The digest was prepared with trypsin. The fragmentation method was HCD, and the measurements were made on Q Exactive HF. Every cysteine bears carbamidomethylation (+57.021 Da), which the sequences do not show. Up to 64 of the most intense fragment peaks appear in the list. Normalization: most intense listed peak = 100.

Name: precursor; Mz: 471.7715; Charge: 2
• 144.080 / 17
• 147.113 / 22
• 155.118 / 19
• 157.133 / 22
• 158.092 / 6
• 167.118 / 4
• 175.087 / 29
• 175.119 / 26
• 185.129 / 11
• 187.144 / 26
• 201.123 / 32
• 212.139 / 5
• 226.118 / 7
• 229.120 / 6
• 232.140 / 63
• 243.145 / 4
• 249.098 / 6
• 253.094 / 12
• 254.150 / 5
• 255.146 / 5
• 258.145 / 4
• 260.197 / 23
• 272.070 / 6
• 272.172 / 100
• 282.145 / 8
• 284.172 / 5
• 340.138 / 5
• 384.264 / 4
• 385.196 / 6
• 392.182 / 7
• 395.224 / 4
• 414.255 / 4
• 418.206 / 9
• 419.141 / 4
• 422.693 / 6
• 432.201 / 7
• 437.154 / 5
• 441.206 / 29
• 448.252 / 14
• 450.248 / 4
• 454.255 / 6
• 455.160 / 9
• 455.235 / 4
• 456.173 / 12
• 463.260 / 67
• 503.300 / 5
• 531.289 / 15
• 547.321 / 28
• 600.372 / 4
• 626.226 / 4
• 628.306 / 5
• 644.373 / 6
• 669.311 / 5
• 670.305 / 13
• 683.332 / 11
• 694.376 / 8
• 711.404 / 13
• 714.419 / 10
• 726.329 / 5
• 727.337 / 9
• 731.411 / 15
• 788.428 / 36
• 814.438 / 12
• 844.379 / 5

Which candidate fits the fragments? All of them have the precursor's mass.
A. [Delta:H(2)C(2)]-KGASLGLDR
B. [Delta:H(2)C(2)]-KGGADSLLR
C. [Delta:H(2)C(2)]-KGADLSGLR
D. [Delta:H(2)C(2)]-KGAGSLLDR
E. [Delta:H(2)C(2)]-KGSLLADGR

E, peptide [Delta:H(2)C(2)]-KGSLLADGR. b and y ions with a match: 5 for A, 5 for B, 5 for C, 5 for D and 10 for E.

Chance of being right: 0.90
Peak labels:
463.260 → precursor-NH3^2
232.140 → y2
788.428 → y8
175.119 → y1
155.118 → b1
531.289 → y5
731.411 → y7
711.404 → b7
418.206 → y4
282.145 → b3-NH3
694.376 → b7-NH3
158.092 → y1-NH3
644.373 → y6
212.139 → b2
395.224 → b4-NH3
258.145 → int. GSL